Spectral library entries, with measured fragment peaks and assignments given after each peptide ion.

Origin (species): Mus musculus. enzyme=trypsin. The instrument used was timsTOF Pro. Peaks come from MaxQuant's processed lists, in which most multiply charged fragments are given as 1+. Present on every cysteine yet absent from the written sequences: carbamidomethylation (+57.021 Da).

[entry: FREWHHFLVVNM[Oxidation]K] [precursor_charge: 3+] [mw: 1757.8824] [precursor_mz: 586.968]
m/z	интенсивность	отнесение
344.208	0.12
409.543	0.08
421.235	0.12
424.221	0.09
433.208	0.17
440.246	0.11
456.599	0.09
470.277	0.16
478.276	0.10
480.694	0.11
497.279	0.16
513.248	0.10
516.745	0.11
525.887	0.09
537.081	0.09
555.242	0.10
562.287	0.14	y9-NH3++
566.635	0.16
579.331	0.15
581.959	0.10
600.318	0.11
626.342	0.38
629.333	0.09
655.419	0.25	y6-CH4SO
662.337	0.12
676.356	0.13	b10++
678.393	0.20
700.811	0.14
705.364	0.11
708.407	0.12
711.129	0.21
719.411	0.21	y6
728.365	0.14	y11++
730.366	0.11
734.380	0.10
756.358	1.00	b5
766.408	0.13
780.432	0.10
787.077	0.09
802.481	0.30	y7-CH4SO
812.430	0.12
830.950	0.12
866.469	0.17
893.417	0.48	b6
944.450	0.16
1003.548	0.10	y8
1012.483	0.32
1040.485	0.48	b7
1084.619	0.13
1153.572	0.18	b8
1175.550	0.23
1225.667	0.19
1252.639	0.63	b9
1254.538	0.13
1315.675	0.10
1364.764	0.30
1392.719	0.11
1420.675	0.11
1532.706	0.12
1552.786	0.12
1660.851	0.20
1694.881	0.26
1740.875	0.15
2024.500	0.09
$$$$
Assignment confidence: almost certain, 99%

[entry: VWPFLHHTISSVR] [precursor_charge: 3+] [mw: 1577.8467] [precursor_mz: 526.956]
m/z	интенсивность	отнесение
217.135	0.03
258.160	0.05	a2
286.153	0.03	b2
301.130	0.03
322.181	0.03
358.213	0.05	internal PFL
374.691	0.04
388.210	0.05	internal LHH
392.221	0.03
398.217	0.05	internal FLH
426.214	0.07
431.226	0.06	y4-NH3
438.270	0.04
448.250	0.11	y4
451.247	0.04
467.276	0.11
495.269	0.16	internal PFLH
549.266	0.03
556.303	0.06
561.331	0.16	y5
569.065	0.05
572.324	0.03
596.315	0.04
611.420	0.03
615.383	0.04
618.334	0.04
618.360	0.05
631.607	0.05
633.329	0.04
634.350	0.03
662.382	0.52	y6
696.902	0.04
699.372	0.05
733.374	0.03	internal PFLHHT
744.377	0.03
755.412	0.08
778.446	0.05
781.430	0.14	y7-H2O
782.413	0.05	y7-NH3
794.427	0.05
799.439	0.98	y7
803.403	0.09
874.453	0.04
919.482	0.03
936.497	0.42	y8
945.488	0.03
1032.548	0.04	y9-NH3
1035.518	0.05
1049.582	0.16	y9
1052.465	0.04
1053.537	0.06
1054.514	0.08
1054.653	0.09
1056.606	0.03
1178.633	0.09	y10-H2O
1196.650	0.34	y10
1239.674	0.04
1275.690	0.17	y11-H2O
1293.702	1.00	y11
1461.766	0.05	y12-H2O
1479.779	0.04	y12
1565.813	0.03
1578.426	0.03
1644.868	0.04
$$$$
Assignment confidence: almost certain, 99%

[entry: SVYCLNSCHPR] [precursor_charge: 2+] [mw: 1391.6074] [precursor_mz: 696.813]
m/z	интенсивность	отнесение
211.107	0.29
246.160	0.12
272.171	0.22	y2
311.147	0.14
358.109	0.15
451.162	0.11
500.198	0.10
500.286	0.08
510.202	0.15	b4
522.228	0.11	y8++
524.761	0.12
546.786	0.15
559.234	0.11
562.339	0.16
569.286	0.10
569.842	0.13
576.299	0.08
595.744	0.17
611.320	0.06
612.246	0.14
635.808	0.16
656.285	0.41	y5
658.299	0.12
686.467	0.20
687.259	0.06
692.317	0.06
694.414	0.12
698.699	0.12
737.288	0.05
770.342	0.05	y6
792.413	0.05
817.440	0.04
818.449	0.08
839.386	0.18
846.934	0.11
849.341	0.08
854.392	0.10
854.432	0.06
883.414	0.29	y7
895.389	0.14
956.493	0.06
992.553	0.10
1123.454	0.03
1206.505	0.63	y9
1209.525	0.06
1393.622	1.00
$$$$
Assignment confidence: almost certain, 99%

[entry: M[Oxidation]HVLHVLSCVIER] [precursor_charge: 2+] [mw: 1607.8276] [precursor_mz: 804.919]
m/z	интенсивность	отнесение
221.103	0.02	b2-CH4SO
267.089	0.01	b2-H2O
272.159	0.01
285.103	0.03	b2
366.164	0.02	b3-H2O
384.168	0.04	b3
478.310	0.02
497.250	0.02	b4
506.311	0.03
506.782	0.01
576.278	0.01
589.339	0.01
606.324	0.01
607.351	0.01
627.305	0.01
634.309	0.04	b5
689.300	0.01
733.378	0.02	b6
763.381	0.01	y6
764.392	0.02
783.884	0.01
876.459	0.05	y7
896.465	0.03
975.527	0.07	y8
1003.562	0.01
1040.613	0.01
1104.607	0.01
1112.588	0.04	y9
1123.588	0.02
1194.630	0.01
1225.649	0.02
1225.670	0.02	y10
1241.667	0.04
1324.737	0.05	y11
1340.735	0.03
1517.814	0.06
1544.835	0.26
1545.908	0.09
1590.816	0.04
1591.896	0.05
1608.833	1.00	precursor
1609.900	0.43
$$$$
Assignment confidence: almost certain, 99%

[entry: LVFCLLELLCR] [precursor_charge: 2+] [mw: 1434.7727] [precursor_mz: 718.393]
m/z	интенсивность	отнесение
308.105	0.09	internal FC
318.122	0.03	y2-NH3
328.214	0.02
330.181	0.03
331.182	0.03
334.175	0.02
335.148	0.14	y2
360.227	0.03	b3
373.187	0.03
377.253	0.05
387.204	0.03	internal CLL
407.175	0.02	internal VFC
421.188	0.22	internal FCL
429.248	0.02
436.903	0.02
443.263	0.03
448.232	0.20	y3
469.297	0.02	internal LLEL
492.261	0.05	a4
494.272	0.03
499.221	0.03
500.807	0.02
506.281	0.02
520.260	0.06	b4
534.272	0.13	internal FCLL
542.333	0.04
544.291	0.02	y4-NH3
561.315	0.29	y4
573.358	0.03
575.300	0.04
588.317	0.02
605.349	0.06	a5
631.282	0.02
633.341	0.11	b5
634.142	0.02
643.345	0.03
647.354	0.02
663.318	0.06
672.346	0.03	y5-H2O
690.357	0.77	y5
691.080	0.02
720.348	0.02
720.434	0.03
742.414	0.02
744.417	0.02
746.426	0.06	b6
785.429	0.02	y6-H2O
792.383	0.03
803.442	1.00	y6
803.541	0.02
815.416	0.02
875.469	0.05	b7
916.526	0.62	y7
938.445	0.05
1032.565	0.02
1051.650	0.02
1076.558	0.40	y8
1219.663	0.02
1223.625	0.60	y9
1276.282	0.02
1322.692	0.04	y10
1434.720	0.08
1942.924	0.02
2015.058	0.02
$$$$
Assignment confidence: almost certain, 99%